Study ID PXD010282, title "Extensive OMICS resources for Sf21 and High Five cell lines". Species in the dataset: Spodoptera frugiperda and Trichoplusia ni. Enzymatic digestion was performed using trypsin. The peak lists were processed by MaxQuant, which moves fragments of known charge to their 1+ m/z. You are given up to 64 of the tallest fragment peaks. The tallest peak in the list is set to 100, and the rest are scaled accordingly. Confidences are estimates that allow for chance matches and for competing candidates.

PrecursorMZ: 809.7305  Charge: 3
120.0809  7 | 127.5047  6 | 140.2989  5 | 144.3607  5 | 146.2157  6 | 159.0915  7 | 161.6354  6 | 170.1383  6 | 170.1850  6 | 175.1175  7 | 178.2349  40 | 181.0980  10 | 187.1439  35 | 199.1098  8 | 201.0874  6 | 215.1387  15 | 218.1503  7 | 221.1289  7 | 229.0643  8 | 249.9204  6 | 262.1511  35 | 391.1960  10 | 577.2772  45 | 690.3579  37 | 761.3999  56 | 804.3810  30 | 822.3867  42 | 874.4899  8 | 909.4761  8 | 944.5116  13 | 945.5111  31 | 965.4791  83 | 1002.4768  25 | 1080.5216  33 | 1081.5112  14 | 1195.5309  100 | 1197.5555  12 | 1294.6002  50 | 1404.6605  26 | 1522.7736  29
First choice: MNPQHTIPTIVDDGFALWESR
Reliability: almost certain
Runners-up: none
Monoisotopic mass: 2426.1689 Da
Precursor error: +0.3 ppm
Cleavages seen: 11 of 20
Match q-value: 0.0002
Stretches of unproven order: M1-I7, P8-I10, G14-F15
Explained peaks: 120.0809 Imm-F; 159.0915 Imm-W; 175.1175 y1; 181.0980 int(PT-H2O); 187.1439 int(TI-CO); 199.1098 int(PT); 215.1387 int(TI); 229.0643 b2-NH3; 262.1511 y2; 391.1960 y3; 577.2772 y4; 690.3579 y5; 761.3999 y6; 804.3810 b7-H2O; 822.3867 b7; 965.4791 y8; 1002.4768 b9-H2O; 1080.5216 y9; 1195.5309 y10; 1294.6002 y11